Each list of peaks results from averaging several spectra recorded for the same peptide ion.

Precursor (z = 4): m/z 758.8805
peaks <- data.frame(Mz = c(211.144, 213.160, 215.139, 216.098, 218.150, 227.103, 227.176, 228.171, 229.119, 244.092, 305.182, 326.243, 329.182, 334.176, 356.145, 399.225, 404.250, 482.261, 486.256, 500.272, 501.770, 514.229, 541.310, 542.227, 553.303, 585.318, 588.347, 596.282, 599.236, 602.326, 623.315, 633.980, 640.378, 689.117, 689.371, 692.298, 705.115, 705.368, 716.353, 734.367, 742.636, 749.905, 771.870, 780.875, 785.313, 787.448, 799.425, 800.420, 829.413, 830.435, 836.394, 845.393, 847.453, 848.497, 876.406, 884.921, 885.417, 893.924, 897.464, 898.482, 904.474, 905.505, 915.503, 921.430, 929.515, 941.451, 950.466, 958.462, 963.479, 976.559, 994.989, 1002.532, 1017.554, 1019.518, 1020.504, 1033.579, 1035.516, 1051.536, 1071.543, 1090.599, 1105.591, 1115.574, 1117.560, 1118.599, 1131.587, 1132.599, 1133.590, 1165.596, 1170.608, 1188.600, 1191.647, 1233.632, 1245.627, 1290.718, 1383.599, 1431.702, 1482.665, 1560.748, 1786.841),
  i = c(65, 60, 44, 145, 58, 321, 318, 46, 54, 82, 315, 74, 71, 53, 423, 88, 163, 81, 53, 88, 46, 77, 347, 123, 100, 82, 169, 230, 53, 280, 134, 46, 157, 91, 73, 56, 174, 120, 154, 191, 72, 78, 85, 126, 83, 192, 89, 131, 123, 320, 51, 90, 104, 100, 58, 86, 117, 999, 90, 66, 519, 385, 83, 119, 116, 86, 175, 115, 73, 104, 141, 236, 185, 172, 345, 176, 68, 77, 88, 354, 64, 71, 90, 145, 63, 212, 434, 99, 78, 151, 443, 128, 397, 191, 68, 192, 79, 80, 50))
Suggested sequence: VKN[Deamidated]ELSQYGILPEEWGGESQFVHVSAK
Confidence: near certain, 99%
Chemical formula: C137H206N34O44 | Theoretical neutral mass: 3031.4927 Da | Matched intensity: 53% | Bond coverage: 21 of 26
Peak annotations: 211.144 [b2-NH3] | 216.098 [int(SQ)] | 218.150 [y2] | 227.103 [int(PE)] | 227.176 [int(IL)] | 228.171 [b2] | 244.092 [int(GGE)] | 305.182 [y3] | 329.182 [int(LSQ)] | 334.176 [int(YGI)] | 356.145 [int(PEE)] | 404.250 [y4] | 486.256 [int(KN[Deamidated]EL)] | 501.770 [y9 2+] | 541.310 [y5] | 542.227 [int(PEEW)] | 585.318 [b5] | 596.282 [y16 3+] | 623.315 [y12 2+] | 633.980 [y17 3+] | 640.378 [y6] | 716.353 [y13 2+] | 771.870 [y14-H2O 2+] | 780.875 [y14 2+] | 787.448 [y7] | 800.420 [b7] | 836.394 [y15-H2O 2+] | 845.393 [y15 2+] | 884.921 [y16-H2O 2+] | 885.417 [y16-H2O 2+ isotope] | 893.924 [y16 2+] | 898.482 [y8-NH3] | 915.503 [y8] | 941.451 [y17-H2O 2+] | 950.466 [y17 2+] | 963.479 [b8] | 1002.532 [y9] | 1020.504 [b9] | 1035.516 [y19 2+] | 1105.591 [a10] | 1115.574 [b10-H2O] | 1131.587 [y10] | 1133.590 [b10] | 1188.600 [y11] | 1245.627 [y12] | 1431.702 [y13] | 1560.748 [y14] | 1786.841 [y16]

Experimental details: The sample was sourced from Escherichia coli. Spectra were acquired by HCD fragmentation.